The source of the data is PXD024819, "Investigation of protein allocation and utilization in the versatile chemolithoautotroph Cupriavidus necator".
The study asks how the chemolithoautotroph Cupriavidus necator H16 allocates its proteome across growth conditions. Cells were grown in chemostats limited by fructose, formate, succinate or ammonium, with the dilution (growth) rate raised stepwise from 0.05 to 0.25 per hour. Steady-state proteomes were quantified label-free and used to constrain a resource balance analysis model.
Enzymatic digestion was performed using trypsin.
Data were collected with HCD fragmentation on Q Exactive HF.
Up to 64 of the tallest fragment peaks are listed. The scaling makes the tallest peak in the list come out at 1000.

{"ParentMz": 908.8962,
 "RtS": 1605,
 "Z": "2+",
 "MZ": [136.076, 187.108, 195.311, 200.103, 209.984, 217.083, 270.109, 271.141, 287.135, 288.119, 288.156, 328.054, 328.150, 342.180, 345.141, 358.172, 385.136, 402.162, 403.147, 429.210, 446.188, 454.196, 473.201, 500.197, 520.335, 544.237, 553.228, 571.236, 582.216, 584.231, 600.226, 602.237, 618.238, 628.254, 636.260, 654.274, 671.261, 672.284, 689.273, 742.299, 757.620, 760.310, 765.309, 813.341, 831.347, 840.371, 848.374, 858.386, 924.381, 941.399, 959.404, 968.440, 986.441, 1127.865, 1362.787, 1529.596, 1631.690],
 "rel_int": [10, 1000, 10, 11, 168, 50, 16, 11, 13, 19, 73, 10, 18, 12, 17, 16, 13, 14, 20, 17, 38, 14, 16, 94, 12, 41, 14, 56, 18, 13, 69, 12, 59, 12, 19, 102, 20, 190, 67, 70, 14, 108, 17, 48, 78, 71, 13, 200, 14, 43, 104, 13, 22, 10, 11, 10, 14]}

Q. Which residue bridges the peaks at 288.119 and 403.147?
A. Taking the difference yields 115.028, in agreement with aspartate (D), residue mass 115.027.

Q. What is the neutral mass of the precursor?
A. Computed: 1815.778 Da. Method: (m/z − 1.00728) × 2.

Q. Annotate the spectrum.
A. 187.108 is y2 | 288.156 is y3 | 858.386 is y9 | 986.441 is y10 | 217.083 is b2 | 288.119 is b3 | 403.147 is b4 | 618.238 is b7 | 689.273 is b8 | 760.310 is b9 | 831.347 is b10 | 959.404 is b11 | 840.371 is y9-H2O | 968.440 is y10-H2O | 270.109 is b3-H2O | 385.136 is b4-H2O | 600.226 is b7-H2O | 671.261 is b8-H2O | 742.299 is b9-H2O | 813.341 is b10-H2O | 941.399 is b11-H2O | 200.103 is int AQ | 271.141 is int AAQ | 287.135 is int SGAA | 328.150 is int PET | 342.180 is int AAAQ | 345.141 is int TGDA | 500.197 is int PETGD | 571.236 is int PETGDA

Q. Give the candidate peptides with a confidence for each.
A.
- SEADSGAAAAQPETGDATPA	0.98